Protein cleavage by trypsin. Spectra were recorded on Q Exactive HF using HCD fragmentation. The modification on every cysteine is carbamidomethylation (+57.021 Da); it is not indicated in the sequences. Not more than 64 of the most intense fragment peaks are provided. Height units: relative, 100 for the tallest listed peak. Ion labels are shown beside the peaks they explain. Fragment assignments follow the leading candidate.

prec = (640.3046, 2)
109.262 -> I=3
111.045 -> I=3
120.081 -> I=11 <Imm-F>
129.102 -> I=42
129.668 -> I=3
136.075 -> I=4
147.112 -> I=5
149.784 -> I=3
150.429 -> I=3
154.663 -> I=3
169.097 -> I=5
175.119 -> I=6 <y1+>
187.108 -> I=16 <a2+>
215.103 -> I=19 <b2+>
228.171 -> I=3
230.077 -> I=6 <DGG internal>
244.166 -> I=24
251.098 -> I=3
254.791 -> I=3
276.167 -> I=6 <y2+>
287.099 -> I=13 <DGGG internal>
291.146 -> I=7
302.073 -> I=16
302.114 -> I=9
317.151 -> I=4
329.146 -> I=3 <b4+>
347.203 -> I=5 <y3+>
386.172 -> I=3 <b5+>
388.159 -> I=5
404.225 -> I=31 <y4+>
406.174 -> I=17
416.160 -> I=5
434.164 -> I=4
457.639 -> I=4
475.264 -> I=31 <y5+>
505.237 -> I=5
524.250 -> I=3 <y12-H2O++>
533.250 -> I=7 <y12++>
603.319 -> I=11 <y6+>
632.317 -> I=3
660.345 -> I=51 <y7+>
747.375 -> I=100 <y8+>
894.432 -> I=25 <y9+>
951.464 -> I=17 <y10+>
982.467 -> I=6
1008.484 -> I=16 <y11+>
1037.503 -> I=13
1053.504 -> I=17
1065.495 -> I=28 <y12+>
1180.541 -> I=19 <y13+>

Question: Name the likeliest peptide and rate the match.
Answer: VDGGGFSGQAGATR (confident)

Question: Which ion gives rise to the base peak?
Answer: The peak at m/z 747.375 is the ion y8+, which here means the last 8 residues (SGQAGATR), charge 1+.

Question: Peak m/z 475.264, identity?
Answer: Assignment for m/z 475.264: y5+, i.e. the last 5 residues (AGATR), charge 1+.